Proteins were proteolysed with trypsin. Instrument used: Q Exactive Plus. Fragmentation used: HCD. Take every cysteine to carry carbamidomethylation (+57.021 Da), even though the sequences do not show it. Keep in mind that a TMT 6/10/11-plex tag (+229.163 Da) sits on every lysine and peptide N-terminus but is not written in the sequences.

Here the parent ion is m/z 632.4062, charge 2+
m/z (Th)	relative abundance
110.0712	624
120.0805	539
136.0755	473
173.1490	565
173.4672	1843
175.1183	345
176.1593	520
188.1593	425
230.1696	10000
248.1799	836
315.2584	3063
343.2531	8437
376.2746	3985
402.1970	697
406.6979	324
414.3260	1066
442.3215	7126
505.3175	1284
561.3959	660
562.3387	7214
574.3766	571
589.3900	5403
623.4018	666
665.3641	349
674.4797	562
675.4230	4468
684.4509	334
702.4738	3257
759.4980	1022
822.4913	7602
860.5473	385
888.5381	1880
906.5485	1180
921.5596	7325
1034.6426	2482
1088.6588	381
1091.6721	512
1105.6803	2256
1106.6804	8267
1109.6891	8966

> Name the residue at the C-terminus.
Residue: lysine (K).

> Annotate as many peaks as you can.
- y1+, 376.27
- y2+, 505.32
- y3+, 562.34
- y4+, 675.42
- y5+, 822.49
- y6+, 921.56
- b1+, 343.25
- b2+, 442.32
- b3+, 589.39
- b4+, 702.47
- b5+, 759.50
- b6+, 888.54
- a1+, 315.26
- a2+, 414.33
- a3+, 561.40
- a4+, 674.48
- a6+, 860.55
- prec-H2O++, 623.40
- immonium F, 120.08
- intact tag, 230.17

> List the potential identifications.
LVFLGEK
Estimated probability: 99%
Other candidates: none close

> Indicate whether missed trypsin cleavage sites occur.
None present.

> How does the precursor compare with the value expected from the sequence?
The theoretical m/z is 632.4075, which gives an error of -2.0 ppm.